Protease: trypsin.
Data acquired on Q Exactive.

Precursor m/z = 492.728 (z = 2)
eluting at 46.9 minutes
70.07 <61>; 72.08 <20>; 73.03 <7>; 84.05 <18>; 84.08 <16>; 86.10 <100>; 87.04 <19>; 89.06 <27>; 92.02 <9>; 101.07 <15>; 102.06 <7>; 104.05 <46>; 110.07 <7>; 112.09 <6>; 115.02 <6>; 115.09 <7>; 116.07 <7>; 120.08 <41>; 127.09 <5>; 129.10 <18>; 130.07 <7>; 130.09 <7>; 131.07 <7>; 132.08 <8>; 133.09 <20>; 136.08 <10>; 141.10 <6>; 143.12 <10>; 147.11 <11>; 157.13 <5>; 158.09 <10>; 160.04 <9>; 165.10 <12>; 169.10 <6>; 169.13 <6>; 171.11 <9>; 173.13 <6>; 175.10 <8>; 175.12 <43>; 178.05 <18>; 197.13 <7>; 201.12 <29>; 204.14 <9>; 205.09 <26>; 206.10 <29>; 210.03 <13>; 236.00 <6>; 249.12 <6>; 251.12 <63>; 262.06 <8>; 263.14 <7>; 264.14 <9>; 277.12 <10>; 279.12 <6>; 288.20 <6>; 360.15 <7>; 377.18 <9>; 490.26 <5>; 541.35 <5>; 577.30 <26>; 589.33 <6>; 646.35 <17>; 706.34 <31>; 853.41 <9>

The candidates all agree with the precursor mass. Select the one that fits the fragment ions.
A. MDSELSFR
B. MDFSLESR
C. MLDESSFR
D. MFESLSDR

D. Looking at matched b and y ions, we get 2 for A, 2 for B, 3 for C and 7 for D.

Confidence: 99%
What each peak is:
immonium L/I: 86.10
a2+: 251.12
immonium M: 104.05
y1+: 175.12
immonium F: 120.08
y6+: 706.34
y5+: 577.30
immonium E-H2O: 84.05
y1-NH3+: 158.09
y7+: 853.41
y3+: 377.18
y3-NH3+: 360.15
immonium E: 102.06
immonium R-NH3: 112.09
b2+: 279.12
y4+: 490.26